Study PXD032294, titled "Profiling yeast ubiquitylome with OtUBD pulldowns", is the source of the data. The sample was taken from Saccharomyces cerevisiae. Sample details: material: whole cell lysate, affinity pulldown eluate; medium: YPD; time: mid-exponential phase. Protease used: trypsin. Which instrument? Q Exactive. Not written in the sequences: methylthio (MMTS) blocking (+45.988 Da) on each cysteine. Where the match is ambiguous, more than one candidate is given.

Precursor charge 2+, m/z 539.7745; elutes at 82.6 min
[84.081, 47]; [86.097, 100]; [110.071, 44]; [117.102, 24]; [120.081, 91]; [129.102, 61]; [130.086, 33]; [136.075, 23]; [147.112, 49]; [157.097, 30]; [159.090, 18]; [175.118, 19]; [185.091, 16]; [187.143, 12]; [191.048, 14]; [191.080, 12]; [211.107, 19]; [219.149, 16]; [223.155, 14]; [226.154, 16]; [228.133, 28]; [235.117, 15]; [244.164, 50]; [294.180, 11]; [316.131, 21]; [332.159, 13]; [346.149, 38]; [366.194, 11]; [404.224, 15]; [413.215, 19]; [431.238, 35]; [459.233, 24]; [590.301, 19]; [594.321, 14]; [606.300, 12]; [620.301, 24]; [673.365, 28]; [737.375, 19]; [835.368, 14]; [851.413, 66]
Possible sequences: {"VQNFWTQR": "99%"}
Mods: none | Molecular formula: C49H71N15O13 | Matched intensity: 26% | Bonds covered: 5 of 7 | Protein: tRNA (34-2'-O)-methyltransferase regulator RTT10 (RTT10, Q08924) | Location: 701-708 | Protein's organism: Saccharomyces cerevisiae | Neutral mass: 1077.534 Da | Order not shown by the fragments: V1-Q2, T6-Q7
Labelled peaks: 175.118 = y1, 404.224 = y3, 590.301 = y4, 737.375 = y5, 851.413 = y6, 228.133 = b2, 211.107 = b2-NH3, 120.081 = imm(F), 159.090 = imm(W)